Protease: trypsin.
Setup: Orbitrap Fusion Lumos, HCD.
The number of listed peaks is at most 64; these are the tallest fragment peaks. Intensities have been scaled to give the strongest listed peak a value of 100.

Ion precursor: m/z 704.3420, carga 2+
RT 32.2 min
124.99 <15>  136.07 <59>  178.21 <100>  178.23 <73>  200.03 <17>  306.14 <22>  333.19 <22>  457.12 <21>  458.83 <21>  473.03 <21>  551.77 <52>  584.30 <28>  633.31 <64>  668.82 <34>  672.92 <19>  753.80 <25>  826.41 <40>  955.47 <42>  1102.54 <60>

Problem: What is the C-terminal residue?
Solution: R, that is, arginine.

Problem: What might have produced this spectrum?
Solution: AAYFEK[+114.0429]NHGTR (confidence 99%)

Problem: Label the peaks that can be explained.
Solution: y3+ at 333.19; y5+ at 584.30; y7+ at 955.47; y8+ at 1102.54; y8++ at 551.77; y9++ at 633.31; y10++ at 668.82; b3+ at 306.14; immonium Y at 136.07

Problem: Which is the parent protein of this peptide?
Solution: Pre-mRNA-processing factor 6 (PRPF6, O94906), residues 580 to 590.